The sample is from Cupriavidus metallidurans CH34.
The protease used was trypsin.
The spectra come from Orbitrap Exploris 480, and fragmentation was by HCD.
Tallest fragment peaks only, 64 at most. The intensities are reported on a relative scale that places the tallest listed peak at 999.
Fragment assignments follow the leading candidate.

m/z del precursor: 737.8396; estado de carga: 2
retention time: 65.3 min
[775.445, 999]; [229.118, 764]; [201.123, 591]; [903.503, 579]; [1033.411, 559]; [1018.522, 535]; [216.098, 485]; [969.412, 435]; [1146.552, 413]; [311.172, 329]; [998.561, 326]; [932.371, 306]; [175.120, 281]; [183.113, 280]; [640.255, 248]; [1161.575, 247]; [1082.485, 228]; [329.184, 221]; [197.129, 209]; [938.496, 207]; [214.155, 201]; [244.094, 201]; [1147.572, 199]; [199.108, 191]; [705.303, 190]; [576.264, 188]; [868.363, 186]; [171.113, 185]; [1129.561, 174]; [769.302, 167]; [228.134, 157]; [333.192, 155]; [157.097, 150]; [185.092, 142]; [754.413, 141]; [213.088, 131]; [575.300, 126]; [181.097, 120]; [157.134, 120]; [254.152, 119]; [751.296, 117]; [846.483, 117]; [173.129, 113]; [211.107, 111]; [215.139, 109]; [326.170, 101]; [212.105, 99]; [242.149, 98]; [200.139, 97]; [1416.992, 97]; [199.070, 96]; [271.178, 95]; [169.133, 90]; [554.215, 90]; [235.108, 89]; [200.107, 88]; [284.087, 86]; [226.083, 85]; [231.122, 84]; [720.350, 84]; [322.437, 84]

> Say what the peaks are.
333.19 (y2) | 640.26 (y4) | 769.30 (y5) | 932.37 (y6) | 1033.41 (y7) | 201.12 (b2) | 329.18 (b3) | 576.26 (y4-CH4SO) | 705.30 (y5-CH4SO) | 751.30 (y5-H2O) | 868.36 (y6-CH4SO) | 969.41 (y7-CH4SO) | 183.11 (b2-H2O) | 311.17 (b3-H2O) | 173.13 (a2)

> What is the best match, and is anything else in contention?
1. LSQITYEC[Carbamidomethyl]M[Oxidation]WK	99%

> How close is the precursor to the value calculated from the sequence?
+1.0 ppm, based on a calculated m/z of 737.8389.

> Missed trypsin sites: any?
The peptide contains none.

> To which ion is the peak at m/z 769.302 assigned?
It is y5 at m/z 769.302: the last 5 residues (ECMWK), charge 1+.

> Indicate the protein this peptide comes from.
Methionine aminopeptidase (map, Q1LNF9), residues 130 to 140.